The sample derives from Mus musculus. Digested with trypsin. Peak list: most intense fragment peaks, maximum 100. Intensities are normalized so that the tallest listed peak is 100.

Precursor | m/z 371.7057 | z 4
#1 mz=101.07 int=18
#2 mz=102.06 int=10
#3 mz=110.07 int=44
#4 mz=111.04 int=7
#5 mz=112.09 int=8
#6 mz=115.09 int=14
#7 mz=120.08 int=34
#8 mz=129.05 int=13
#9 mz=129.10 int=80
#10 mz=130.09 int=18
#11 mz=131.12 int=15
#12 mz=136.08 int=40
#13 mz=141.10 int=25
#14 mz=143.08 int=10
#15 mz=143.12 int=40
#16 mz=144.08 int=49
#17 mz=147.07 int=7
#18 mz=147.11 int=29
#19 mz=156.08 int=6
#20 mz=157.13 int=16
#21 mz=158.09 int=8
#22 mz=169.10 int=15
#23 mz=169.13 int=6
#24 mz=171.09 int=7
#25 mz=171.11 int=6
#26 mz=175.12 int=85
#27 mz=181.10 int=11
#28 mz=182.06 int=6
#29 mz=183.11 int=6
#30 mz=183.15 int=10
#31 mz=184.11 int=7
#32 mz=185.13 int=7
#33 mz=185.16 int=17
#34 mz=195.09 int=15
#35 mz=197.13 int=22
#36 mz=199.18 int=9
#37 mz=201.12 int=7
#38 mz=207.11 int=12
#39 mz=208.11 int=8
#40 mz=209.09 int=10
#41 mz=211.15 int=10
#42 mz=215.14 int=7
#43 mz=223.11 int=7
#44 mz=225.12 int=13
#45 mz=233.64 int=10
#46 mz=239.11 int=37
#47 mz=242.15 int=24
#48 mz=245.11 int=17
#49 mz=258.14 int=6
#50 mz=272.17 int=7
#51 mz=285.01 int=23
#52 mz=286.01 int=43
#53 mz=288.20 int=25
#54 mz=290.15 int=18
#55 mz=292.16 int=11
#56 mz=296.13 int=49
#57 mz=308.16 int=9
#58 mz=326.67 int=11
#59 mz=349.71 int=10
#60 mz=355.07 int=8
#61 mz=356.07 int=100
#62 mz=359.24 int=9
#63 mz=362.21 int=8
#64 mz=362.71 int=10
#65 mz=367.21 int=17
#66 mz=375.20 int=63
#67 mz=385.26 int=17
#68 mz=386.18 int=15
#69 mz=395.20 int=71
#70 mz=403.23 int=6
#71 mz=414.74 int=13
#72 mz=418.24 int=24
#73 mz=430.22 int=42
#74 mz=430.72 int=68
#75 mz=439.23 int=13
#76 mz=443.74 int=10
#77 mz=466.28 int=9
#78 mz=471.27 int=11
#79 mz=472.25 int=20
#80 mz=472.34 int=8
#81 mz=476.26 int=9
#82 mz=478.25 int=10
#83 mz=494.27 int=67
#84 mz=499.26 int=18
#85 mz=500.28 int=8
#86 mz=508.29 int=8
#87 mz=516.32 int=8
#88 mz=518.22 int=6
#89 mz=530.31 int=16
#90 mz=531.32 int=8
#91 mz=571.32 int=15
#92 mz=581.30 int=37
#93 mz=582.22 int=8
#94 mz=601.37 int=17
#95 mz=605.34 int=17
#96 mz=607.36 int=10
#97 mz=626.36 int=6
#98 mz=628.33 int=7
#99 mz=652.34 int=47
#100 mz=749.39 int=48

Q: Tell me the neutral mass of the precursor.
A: Result 1482.794 Da; calc: (m/z − 1.00728) × 4.

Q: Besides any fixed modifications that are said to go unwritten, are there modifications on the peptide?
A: No reportable modification.

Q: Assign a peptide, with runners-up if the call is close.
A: {"THGVVIQPAYKDR": "confident, 99%"}

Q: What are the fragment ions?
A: {"imm. Q": 101.07, "imm. H": 110.07, "imm. R-NH3": 112.09, "imm. Y": 136.08, "int. PA-CO": 141.10, "y1-NH3+": 158.09, "int. PA": 169.10, "y1+": 175.12, "int. HG": 195.09, "b2+": 239.11, "int. IQ": 242.15, "y2+": 290.15, "int. YK": 292.16, "b3+": 296.13, "y5++": 326.67, "a4+": 367.21, "y6++": 375.20, "b4+": 395.20, "y3+": 418.24, "y7-H2O++": 430.22, "y7-NH3++": 430.72, "y7++": 439.23, "b9-NH3++": 443.74, "a5+": 466.28, "b5-H2O+": 476.26, "b5+": 494.27, "y4+": 581.30, "b6+": 607.36, "y5+": 652.34, "y6+": 749.39}

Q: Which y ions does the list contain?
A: y1, y2, y3, y4, y5, y6 and y7.

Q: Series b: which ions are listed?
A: b2, b3, b4, b5 and b6.